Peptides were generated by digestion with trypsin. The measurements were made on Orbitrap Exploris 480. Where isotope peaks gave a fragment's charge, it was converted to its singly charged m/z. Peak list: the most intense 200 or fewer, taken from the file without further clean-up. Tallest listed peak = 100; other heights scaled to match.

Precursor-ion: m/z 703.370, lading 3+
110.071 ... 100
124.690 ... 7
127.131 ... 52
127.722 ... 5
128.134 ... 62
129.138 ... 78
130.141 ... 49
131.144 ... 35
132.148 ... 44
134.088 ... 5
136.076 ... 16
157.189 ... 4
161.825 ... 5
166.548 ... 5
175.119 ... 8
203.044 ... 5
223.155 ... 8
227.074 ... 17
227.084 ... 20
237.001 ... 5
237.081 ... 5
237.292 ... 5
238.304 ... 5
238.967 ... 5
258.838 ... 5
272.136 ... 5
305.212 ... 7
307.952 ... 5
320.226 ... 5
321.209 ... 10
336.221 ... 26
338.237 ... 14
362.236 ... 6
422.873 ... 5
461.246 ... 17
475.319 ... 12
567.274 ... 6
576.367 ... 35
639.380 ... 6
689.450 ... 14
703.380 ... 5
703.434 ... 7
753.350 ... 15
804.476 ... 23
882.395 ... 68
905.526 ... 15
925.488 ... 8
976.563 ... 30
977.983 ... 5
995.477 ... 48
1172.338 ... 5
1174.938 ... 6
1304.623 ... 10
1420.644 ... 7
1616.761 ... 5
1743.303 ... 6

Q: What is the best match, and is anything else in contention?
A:
1) (tmtpro)-GITIN(deam)TAHIEYETANR [0.99]

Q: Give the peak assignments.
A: 110.071 is imm(H); 129.138 is tag reporter; 882.395 is y_7; 128.134 is tag reporter; 127.131 is tag reporter; 130.141 is tag reporter; 995.477 is y_8; 132.148 is tag reporter; 131.144 is tag reporter; 576.367 is b_3; 976.563 is b_7; 804.476 is b_5; 461.246 is y_4; 136.076 is imm(Y); 753.350 is y_6; 905.526 is b_6; 689.450 is b_4; 475.319 is b_2; 1304.623 is y_11; 175.119 is y_1; 305.212 is intact tag; 362.236 is b_1; 1616.761 is y_14-NH3; 272.136 is y_2-NH3

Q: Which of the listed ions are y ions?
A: y1, y4, y6, y7, y8 and y11.

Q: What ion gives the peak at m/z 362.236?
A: m/z 362.236 represents b_1, namely the first residue (G), charge 1+.